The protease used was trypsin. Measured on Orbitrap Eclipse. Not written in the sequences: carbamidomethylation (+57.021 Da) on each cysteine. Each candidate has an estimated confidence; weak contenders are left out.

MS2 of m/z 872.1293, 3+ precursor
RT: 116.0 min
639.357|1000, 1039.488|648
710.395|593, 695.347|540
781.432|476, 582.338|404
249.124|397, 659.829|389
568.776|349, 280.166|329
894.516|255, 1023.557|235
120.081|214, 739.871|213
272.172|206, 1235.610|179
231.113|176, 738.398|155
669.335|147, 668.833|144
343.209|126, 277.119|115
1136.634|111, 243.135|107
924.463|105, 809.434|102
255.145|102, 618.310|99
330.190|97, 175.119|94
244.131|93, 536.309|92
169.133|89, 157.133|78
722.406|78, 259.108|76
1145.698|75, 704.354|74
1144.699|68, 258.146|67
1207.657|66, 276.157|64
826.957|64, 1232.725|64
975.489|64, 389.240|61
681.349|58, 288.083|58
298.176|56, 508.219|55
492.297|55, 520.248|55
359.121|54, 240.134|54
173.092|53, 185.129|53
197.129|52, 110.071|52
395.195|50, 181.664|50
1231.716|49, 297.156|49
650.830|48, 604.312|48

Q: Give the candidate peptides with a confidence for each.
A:
- HGLALM(ox)VADDPVTAALELAAGPAAAPR (99%)

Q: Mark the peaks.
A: y_7 639.357 | b_10 1039.488 | y_8 710.395 | b_14-H2O²⁺ 695.347 | y_9 781.432 | y_6 582.338 | b_13-H2O²⁺ 659.829 | b_11²⁺ 568.776 | internal PVT-H2O 280.166 | y_10 894.516 | y_11 1023.557 | b_15²⁺ 739.871 | y_2 272.172 | b_12 1235.610 | b_7 738.398 | b_13²⁺ iso1 669.335 | b_13²⁺ 668.833 | y_3 343.209 | y_12 1136.634 | internal LE 243.135 | b_9 924.463 | b_8 809.434 | y_2-NH3 255.145 | b_12²⁺ 618.310 | y_1 175.119 | internal TAA 244.131 | internal PV-CO 169.133 | internal LA-CO 157.133 | b_14²⁺ 704.354 | b_10-CH4SO 975.489 | internal PVT 298.176 | b_5 492.297 | b_10²⁺ 520.248 | internal PAA 240.134 | internal TA 173.092 | internal LA 185.129 | internal PV 197.129 | Imm-H 110.071 | internal AAGP 297.156
Likely interfering peptide: EFVDDGAIDPDHASPLLVSVFLEK (3+, m/z 871.78): y_2 276.157 | b_2 277.119 | y_3 389.240 | y_4 536.309 | y_6 722.406 | y_10 1144.699